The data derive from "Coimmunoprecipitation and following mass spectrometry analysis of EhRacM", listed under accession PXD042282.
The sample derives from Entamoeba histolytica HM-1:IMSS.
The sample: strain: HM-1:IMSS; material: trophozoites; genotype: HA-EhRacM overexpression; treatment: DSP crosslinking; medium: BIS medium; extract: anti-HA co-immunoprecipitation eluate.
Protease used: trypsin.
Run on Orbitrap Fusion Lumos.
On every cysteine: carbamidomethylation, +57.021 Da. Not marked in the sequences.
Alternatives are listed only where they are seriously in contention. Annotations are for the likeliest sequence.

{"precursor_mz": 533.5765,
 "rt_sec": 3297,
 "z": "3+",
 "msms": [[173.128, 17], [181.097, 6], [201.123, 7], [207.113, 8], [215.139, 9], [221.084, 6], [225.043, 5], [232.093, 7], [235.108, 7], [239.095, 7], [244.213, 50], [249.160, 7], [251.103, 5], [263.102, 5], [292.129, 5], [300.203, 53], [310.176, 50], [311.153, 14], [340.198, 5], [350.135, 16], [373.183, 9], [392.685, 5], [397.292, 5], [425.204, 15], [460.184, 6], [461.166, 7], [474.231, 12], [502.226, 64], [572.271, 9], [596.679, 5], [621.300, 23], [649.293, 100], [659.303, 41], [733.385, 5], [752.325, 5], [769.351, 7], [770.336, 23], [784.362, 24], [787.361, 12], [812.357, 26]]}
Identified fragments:
310.176 → y2+ +YK
425.204 → y3+ +D
572.271 → y4+ +F
659.303 → y5+ +S
787.361 → y6+ +Q
373.183 → b3+ +TRD
502.226 → b4+ +E
649.293 → b5+ +F
812.357 → b6+ +Y
769.351 → y6-H2O+
770.336 → y6-NH3+
474.231 → a4+
621.300 → a5+
784.362 → a6+
207.113 → int(SF-CO)
235.108 → int(SF)
263.102 → int(FD)
292.129 → int(YQ)
350.135 → int(SFD)
Putative IDs: {"TRDEFYQSFDYK": "near certain"}
Theoretical neutral mass: 1597.7049 Da | Precursor error: +1.7 ppm | Matched intensity: 66% | Bond coverage: 8 of 11 | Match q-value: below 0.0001 | From protein: TNase-like domain-containing protein (EHI_005150, C4M0A8) | Protein's organism: Entamoeba histolytica | Observed mass: 1597.708 Da